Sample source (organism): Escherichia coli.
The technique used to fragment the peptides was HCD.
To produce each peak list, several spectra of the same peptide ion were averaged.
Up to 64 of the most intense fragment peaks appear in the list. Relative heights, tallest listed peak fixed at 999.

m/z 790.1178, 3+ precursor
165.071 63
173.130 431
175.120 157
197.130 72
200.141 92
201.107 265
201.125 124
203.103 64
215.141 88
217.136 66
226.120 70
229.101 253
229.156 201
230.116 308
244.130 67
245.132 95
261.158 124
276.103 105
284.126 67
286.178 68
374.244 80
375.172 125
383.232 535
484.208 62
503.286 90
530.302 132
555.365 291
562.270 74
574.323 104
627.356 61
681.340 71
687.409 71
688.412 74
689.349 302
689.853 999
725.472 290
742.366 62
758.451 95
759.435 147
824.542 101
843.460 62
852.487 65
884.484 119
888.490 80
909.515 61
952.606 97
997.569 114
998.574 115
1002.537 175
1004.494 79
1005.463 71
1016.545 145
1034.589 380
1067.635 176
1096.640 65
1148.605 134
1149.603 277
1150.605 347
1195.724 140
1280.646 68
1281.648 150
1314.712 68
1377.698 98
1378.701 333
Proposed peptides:
1) TAKPFLESWIKDQVGIPALVR (strong, 90%)
Modifications: none
Theoretical neutral mass: 2367.3315 Da
Organism: Escherichia coli
Matched peaks: 175.120 y1, 555.365 y5, 725.472 y7, 824.542 y8, 952.606 y9, 1034.589 y18++, 1067.635 y10, 1195.724 y11